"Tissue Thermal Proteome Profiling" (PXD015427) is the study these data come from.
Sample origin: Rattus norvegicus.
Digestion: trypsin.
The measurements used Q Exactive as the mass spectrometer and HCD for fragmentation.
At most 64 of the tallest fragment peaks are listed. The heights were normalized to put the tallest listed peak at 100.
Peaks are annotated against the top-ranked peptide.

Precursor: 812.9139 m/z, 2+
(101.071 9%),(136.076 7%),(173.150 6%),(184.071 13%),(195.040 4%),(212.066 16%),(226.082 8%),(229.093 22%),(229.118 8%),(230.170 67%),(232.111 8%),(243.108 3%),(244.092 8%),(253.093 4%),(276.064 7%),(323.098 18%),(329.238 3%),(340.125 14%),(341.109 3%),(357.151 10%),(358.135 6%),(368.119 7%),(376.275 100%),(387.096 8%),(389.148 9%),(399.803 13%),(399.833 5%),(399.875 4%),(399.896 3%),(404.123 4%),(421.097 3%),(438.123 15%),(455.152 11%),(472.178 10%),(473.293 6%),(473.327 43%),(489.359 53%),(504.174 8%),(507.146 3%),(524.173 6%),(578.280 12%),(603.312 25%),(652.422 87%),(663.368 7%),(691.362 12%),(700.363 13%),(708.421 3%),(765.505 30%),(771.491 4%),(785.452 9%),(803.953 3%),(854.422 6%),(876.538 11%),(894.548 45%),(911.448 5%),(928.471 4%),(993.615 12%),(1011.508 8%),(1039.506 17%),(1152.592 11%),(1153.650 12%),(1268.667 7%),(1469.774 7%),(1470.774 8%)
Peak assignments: 101.071 -> immonium Q; 136.076 -> immonium Y; 212.066 -> b2-NH3; 229.093 -> b2; 229.118 -> int VE; 230.170 -> intact tag; 243.108 -> int NQ; 244.092 -> int QD; 276.064 -> int DC(+57.02); 340.125 -> b3-NH3; 357.151 -> b3; 358.135 -> int NQD; 376.275 -> y1; 389.148 -> int C(+57.02)VE; 404.123 -> int QDC(+57.02); 455.152 -> b4-NH3; 472.178 -> b4; 489.359 -> y2; 504.174 -> int DC(+57.02)VE; 652.422 -> y3; 765.505 -> y4; 876.538 -> y5-H2O; 894.548 -> y5; 993.615 -> y6; 1153.650 -> y7; 1268.667 -> y8
Proposed peptide: NNQDC(+57.02)VEIYIK(+229.16)
Chance of being right: 0.99
PTMs: carbamidomethylation on C5 and a TMT 6/10/11-plex tag on K11 | Chemical formula: C67[13C]4H114N17[15N]O23S | Monoisotopic mass: 1623.8129 Da | Precursor mass error: +0.2 ppm | Explained intensity: 63% | Bonds covered: 9 of 10 | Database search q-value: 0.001 | Organism: Rattus norvegicus | Stretches of unproven order: none